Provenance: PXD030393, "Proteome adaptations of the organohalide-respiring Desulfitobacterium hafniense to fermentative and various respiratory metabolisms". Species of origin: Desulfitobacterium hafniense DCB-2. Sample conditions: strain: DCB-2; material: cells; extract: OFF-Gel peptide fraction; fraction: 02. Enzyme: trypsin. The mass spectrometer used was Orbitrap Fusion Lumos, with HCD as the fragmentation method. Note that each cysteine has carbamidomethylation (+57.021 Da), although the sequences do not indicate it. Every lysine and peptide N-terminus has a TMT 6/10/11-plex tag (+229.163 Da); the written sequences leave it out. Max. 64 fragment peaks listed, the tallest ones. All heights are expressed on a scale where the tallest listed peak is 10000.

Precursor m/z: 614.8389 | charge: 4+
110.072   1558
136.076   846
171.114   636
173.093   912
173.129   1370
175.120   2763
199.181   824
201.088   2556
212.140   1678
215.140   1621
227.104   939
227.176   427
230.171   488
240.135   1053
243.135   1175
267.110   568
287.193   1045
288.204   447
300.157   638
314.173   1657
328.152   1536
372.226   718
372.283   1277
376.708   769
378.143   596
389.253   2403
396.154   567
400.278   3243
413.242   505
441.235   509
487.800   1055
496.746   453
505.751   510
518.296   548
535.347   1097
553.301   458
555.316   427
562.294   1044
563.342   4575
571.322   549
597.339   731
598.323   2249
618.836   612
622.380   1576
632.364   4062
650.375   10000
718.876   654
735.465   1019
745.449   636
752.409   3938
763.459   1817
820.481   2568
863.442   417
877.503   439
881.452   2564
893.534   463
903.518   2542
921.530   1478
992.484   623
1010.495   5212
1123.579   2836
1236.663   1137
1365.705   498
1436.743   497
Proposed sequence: GLYSIGTVAELIEEHPETLR
Certainty: 99%
Modified residues: only the fixed ones
Elemental formula: C107[13C]4H179N26[15N]O35
Matched intensity: 93%
Cleavages seen: 18 of 19
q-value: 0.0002
Taxon: Desulfitobacterium hafniense
Peak annotations:
m/z 175.120: y1
m/z 288.204: y2
m/z 389.253: y3
m/z 518.296: y4
m/z 752.409: y6
m/z 376.708: y6(2+)
m/z 881.452: y7
m/z 441.235: y7(2+)
m/z 1010.495: y8
m/z 505.751: y8(2+)
m/z 1123.579: y9
m/z 562.294: y9(2+)
m/z 1236.663: y10
m/z 618.836: y10(2+)
m/z 1365.705: y11
m/z 1436.743: y12
m/z 718.876: y12(2+)
m/z 287.193: b1
m/z 400.278: b2
m/z 563.342: b3
m/z 650.375: b4
m/z 763.459: b5
m/z 820.481: b6
m/z 921.530: b7
m/z 372.226: y3-NH3
m/z 597.339: y5-H2O
m/z 598.323: y5-NH3
m/z 863.442: y7-H2O
m/z 992.484: y8-H2O
m/z 496.746: y8-H2O(2+)
m/z 632.364: b4-H2O
m/z 745.449: b5-H2O
m/z 903.518: b7-H2O
m/z 372.283: a2
m/z 535.347: a3
m/z 622.380: a4
m/z 735.465: a5
m/z 893.534: a7
m/z 171.114: int IG
m/z 173.093: int AE-CO
m/z 199.181: int LI-CO
m/z 201.088: int AE
m/z 215.140: int TL
m/z 227.104: int PE
m/z 227.176: int LI
m/z 243.135: int EL
m/z 267.110: int EH
m/z 300.157: int VAE
m/z 314.173: int AEL
m/z 328.152: int PET
m/z 378.143: int EEH-H2O
m/z 396.154: int EEH
m/z 413.242: int VAEL
m/z 110.072: Imm-H
m/z 136.076: Imm-Y
m/z 230.171: intact tag